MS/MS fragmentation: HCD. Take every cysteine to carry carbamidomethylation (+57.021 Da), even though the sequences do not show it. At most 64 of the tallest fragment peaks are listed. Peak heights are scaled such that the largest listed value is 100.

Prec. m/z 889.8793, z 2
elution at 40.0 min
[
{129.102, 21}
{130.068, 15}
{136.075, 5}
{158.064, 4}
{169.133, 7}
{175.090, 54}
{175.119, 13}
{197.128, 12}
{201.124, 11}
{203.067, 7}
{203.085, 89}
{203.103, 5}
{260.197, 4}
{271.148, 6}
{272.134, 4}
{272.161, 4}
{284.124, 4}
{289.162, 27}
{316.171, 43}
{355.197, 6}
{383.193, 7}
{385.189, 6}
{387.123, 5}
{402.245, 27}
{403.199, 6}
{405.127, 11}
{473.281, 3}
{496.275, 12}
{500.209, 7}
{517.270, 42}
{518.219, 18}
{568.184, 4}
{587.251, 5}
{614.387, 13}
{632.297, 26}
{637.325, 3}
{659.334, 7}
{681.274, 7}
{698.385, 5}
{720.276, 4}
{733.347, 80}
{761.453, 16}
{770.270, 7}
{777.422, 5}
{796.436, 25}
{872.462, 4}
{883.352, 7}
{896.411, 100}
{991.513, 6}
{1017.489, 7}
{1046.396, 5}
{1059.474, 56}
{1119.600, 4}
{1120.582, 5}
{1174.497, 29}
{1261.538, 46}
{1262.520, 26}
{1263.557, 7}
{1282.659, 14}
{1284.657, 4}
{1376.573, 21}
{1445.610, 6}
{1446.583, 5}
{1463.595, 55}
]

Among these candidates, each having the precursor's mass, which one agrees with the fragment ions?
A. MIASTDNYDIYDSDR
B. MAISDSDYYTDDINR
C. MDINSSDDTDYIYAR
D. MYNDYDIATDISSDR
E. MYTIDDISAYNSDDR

B, MAISDSDYYTDDINR. Matched b and y ions by option: 5 for A, 19 for B, 1 for C, 1 for D and 1 for E.

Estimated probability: 99%
Fragment annotation:
136.075 → immonium Y
175.090 → a2
175.119 → y1
201.124 → int(IS)
203.067 → int(SD)
203.085 → b2
272.134 → y2-NH3
272.161 → int(AIS)
289.162 → y2
316.171 → b3
385.189 → b4-H2O
402.245 → y3
403.199 → b4
405.127 → int(SDSD)
500.209 → b5-H2O
517.270 → y4
518.219 → b5
587.251 → b6-H2O
632.297 → y5
720.276 → b7
733.347 → y6
883.352 → b8
896.411 → y7
1046.396 → b9
1059.474 → y8
1174.497 → y9
1261.538 → y10
1376.573 → y11
1446.583 → y12-NH3
1463.595 → y12
Likely co-fragmented peptide: ADPVLYKDDFPEKLK (2+), giving y2 260.197, b3 284.124, b4 383.193, b5 496.275, y5 614.387, b6 659.334, y6 761.453, y8 991.513, b9 1017.489, y9 1119.600, y10 1282.659